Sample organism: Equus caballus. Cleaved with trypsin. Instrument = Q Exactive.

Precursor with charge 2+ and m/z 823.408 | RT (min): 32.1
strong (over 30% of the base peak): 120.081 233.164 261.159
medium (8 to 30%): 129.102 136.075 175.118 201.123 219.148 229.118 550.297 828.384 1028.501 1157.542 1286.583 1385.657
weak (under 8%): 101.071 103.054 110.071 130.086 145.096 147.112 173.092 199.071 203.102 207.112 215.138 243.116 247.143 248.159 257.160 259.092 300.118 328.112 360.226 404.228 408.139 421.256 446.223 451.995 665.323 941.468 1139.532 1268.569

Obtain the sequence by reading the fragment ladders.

The precursor at m/z 823.408, charge 2+, has a neutral mass of 1644.801 Da.

y ladder, starting at 19.018 for water plus a proton, read from the C-terminus:
y1 175.118: +156.100 = R
y3 421.256: +246.138 = possibly F + V
y4 550.297: +129.041 = E
y5 665.323: +115.026 = D
y6 828.384: +163.061 = Y
y7 941.468: +113.084 = L/I
y8 1028.501: +87.033 = S
y9 1157.542: +129.041 = E
y10 1286.583: +129.041 = E
y11 1385.657: +99.074 = V
Subtracting the last y ion from MH+: 260.15 = possibly F + L/I

b series read N-terminus first; origin at a proton (1.007):
b2 261.159: +260.152 = possibly F + L/I
b3 360.226: +99.067 = V

Reading, N- to C-terminus: [260.152]VEESLYDE[246.138]R (unresolved stretches are given as masses). L is written for L/I.

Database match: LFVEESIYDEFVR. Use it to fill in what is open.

The gap of 260.152 is LF, calculated 260.152.
The gap of 246.138 is FV, calculated 246.137.
Its calculated mass is 1644.804 Da, and the precursor gives 1644.801.

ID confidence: 99%
Peak labels:
  175.118 y1
  421.256 y3
  550.297 y4
  665.323 y5
  828.384 y6
  941.468 y7
  1028.501 y8
  1157.542 y9
  1286.583 y10
  1385.657 y11
  261.159 b2
  360.226 b3
  257.160 y2-NH3
  404.228 y3-NH3
  1139.532 y9-H2O
  1268.569 y10-H2O
  233.164 a2
  201.123 internal-SI
  219.148 internal-FV-CO
  229.118 internal-VE
  247.143 internal-FV
  259.092 internal-EE
  408.139 internal-YDE
  120.081 imm(F)
  136.075 imm(Y)